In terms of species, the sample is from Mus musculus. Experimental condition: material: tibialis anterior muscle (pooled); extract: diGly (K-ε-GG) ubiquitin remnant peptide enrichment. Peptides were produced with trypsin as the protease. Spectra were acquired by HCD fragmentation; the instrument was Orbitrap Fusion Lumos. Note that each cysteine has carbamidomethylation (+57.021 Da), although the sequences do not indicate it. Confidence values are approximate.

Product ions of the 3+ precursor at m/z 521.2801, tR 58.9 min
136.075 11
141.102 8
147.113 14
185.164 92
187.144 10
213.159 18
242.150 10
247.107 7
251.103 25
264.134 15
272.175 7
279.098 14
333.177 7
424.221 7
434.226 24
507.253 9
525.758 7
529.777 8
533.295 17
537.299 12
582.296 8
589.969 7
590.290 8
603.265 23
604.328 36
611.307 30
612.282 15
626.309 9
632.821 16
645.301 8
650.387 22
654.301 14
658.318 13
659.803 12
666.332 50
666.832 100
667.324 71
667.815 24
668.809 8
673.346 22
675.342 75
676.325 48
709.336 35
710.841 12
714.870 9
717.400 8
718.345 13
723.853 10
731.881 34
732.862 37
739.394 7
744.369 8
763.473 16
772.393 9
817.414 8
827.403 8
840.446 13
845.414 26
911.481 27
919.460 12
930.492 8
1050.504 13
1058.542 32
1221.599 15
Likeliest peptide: unknown